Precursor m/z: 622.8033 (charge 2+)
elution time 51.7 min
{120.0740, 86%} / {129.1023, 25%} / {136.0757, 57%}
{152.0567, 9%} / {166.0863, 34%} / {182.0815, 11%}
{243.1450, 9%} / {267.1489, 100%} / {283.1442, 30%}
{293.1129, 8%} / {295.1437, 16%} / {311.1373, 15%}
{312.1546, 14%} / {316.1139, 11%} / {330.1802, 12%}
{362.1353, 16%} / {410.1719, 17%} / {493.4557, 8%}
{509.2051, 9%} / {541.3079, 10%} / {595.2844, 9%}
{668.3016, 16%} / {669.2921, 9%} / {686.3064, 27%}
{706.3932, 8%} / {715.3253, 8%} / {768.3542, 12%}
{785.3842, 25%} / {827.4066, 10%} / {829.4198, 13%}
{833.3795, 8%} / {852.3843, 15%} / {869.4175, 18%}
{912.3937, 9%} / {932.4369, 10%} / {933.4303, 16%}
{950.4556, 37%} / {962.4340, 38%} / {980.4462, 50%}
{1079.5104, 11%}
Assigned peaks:
- 267.1489: a2+
- 980.4462: b8+
- 962.4340: b8-H2O+
- 950.4556: y8+
- 166.0863: y1+
- 410.1719: b3+
- 295.1437: b2+
- 933.4303: y8-NH3+
- 852.3843: b7+
- 1079.5104: b9+
- 316.1139: int. DEA
- 932.4369: y8-H2O+
- 243.1450: int. NK
- 706.3932: y6+
Candidate sequences:
- FFDEANKQVF (very high, 99%)
Share of listed intensity explained: 44% | Source protein: Regulator of MON1-CCZ1 complex (RMC1, Q96DM3) | Residues: 27-36

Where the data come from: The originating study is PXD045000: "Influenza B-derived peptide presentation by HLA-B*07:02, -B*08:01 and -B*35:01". The origin of the sample is Homo sapiens. Experimental condition: strain: C1R.B*35:01; material: B-lymphoblastoid cells; genotype: transfected with HLA-B*35:01; treatment: uninfected; extract: HLA class I peptides immunopurified with W6/32 antibody; fraction: pool 1. Peptides analyzed as is, no protease digest. For these measurements the instrument was Q Exactive.